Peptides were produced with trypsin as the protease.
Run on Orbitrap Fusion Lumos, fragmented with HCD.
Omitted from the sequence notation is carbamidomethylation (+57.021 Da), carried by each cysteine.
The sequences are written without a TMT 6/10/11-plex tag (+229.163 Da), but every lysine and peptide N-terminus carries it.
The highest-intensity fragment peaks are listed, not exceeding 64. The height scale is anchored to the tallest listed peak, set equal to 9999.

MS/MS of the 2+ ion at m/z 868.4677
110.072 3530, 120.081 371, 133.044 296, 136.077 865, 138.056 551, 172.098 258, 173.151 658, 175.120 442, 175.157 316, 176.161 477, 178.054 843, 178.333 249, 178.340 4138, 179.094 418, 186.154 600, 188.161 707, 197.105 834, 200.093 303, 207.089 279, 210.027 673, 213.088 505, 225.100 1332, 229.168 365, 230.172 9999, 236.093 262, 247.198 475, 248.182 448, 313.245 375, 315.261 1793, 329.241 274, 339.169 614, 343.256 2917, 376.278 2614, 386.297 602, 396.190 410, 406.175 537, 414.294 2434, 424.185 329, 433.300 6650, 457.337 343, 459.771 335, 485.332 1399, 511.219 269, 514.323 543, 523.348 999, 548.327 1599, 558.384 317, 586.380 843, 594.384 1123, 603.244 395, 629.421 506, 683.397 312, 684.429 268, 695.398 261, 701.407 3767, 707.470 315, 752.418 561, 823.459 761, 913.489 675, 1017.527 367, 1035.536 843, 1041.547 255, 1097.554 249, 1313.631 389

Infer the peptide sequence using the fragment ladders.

Precursor m/z = 868.4677, charge = 2+, neutral mass = 1734.921 Da.

y fragments, read from the C-terminus, starting with one water and one proton (19.018):
y1 376.278: +357.260 = K(+229.16)
y2 433.300: +57.022 = G
y3 548.327: +115.027 = a mass that would fit D
y4 695.398: +147.071 = F
y5 752.418: +57.020 = G
y6 823.459: +71.041 = A
y8 1035.536: +212.077 = possibly D + P
From the last y ion to the intact peptide (MH+): 700.39 = an unresolved gap

b fragments, read from the N-terminus, starting with one proton (1.007):
b1 343.256: +342.249 = L/I with the terminal +229.16
b2 414.294: +71.038 = A
b3 485.332: +71.038 = A
b4 586.380: +101.048 = T
b5 701.407: +115.027 = D
b7 913.489: +212.082 = possibly D + P
b ion 1041.547: +128.058 = possibly Q, or A + G

These steps get as far as LAATD<gap 212.082>AGF<gap 115.027>GK, leaving the gaps open. I and L are not distinguished.

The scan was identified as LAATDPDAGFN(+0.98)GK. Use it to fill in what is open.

212.082 = PD (calculated 212.080)
115.027 = N(+0.98) (calculated 115.027)
Total: 1734.919 Da calculated, 1734.921 Da from the precursor.

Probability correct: 99%
Fragment matches: 120.08 imm(F), 213.09 int(DP), 230.17 cleaved tag, 315.26 a1, 343.26 b1, 376.28 y1, 386.30 a2, 414.29 b2, 433.30 y2, 457.34 a3, 485.33 b3, 548.33 y3, 558.38 a4, 586.38 b4, 603.24 int(PDAGFN(+0.98)), 683.40 b5-18, 695.40 y4, 701.41 b5, 752.42 y5, 823.46 y6, 913.49 b7, 1017.53 y8-18, 1035.54 y8, 1041.55 b9